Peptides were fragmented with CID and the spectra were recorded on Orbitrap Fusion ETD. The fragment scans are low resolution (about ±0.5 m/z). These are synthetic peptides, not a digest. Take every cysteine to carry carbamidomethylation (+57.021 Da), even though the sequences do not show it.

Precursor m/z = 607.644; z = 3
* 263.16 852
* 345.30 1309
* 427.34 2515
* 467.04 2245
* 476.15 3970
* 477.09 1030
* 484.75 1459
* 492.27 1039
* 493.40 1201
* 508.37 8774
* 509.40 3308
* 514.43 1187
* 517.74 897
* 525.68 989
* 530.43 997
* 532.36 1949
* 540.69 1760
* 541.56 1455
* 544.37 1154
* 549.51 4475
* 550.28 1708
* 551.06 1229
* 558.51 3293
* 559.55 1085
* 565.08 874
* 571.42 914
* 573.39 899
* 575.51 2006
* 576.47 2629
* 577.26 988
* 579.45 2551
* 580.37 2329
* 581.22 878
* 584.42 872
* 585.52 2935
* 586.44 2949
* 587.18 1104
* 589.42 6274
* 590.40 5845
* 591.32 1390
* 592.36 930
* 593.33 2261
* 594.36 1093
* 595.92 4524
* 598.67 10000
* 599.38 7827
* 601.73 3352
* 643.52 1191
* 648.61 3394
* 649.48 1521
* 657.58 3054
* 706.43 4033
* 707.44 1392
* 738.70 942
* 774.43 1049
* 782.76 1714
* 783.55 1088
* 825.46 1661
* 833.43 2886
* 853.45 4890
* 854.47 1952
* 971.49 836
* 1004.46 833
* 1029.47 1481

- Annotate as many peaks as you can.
  - 345.30: y3
- 427.34: y7²⁺
- 484.75: b7²⁺
- 508.37: y4
- 509.40: y4 iso1
- 549.51: b8-H2O²⁺
- 558.51: b8²⁺
- 573.39: b4-NH3
- 589.42: y5-H2O
- 601.73: precursor-H2O³⁺
- 657.58: b10²⁺
- 706.43: y6
- 707.44: y6 iso1
- 853.45: y7
- 854.47: y7 iso1

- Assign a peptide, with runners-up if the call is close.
  1. QKFWNTYM[Oxidation]VVYVAR (near certain, 99%)

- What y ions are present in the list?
  y3, y4, y6 and y7.